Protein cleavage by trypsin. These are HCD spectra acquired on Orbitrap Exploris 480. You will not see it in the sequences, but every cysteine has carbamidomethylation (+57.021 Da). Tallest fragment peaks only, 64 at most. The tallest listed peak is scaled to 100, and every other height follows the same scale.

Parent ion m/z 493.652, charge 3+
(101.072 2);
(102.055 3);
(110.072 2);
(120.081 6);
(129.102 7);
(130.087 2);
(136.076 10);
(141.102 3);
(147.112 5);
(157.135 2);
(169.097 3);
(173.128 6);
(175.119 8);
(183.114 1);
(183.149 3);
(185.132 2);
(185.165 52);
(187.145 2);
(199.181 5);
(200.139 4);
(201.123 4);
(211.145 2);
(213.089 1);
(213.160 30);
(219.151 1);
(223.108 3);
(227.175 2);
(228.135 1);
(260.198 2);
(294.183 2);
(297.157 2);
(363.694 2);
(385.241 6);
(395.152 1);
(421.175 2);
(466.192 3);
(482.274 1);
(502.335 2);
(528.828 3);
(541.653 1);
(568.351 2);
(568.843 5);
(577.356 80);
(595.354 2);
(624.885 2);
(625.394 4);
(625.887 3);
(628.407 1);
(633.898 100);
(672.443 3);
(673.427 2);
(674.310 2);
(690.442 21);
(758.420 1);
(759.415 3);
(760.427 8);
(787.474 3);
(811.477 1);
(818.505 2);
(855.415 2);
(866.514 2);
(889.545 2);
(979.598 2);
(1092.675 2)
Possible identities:
1. VILPLRDGLTIIR	0.99
Modified residues: none
Monoisotopic mass: 1477.9344 Da
Neutral mass: 1477.934 Da
Peak identities: {"175.119": "y(1)", "502.335": "y(4)", "672.443": "y(6)", "787.474": "y(7)", "528.828": "y(9)^2", "577.356": "y(10)^2", "385.241": "y(10)^3", "633.898": "y(11)^2", "690.442": "y(12)^2", "213.160": "b(2)", "568.351": "y(10)-18^2", "568.843": "y(10)-17^2", "185.165": "a(2)", "183.149": "internal-LP-28", "199.181": "internal-IL-28", "211.145": "internal-LP", "227.175": "internal-IL", "482.274": "internal-PLRD"}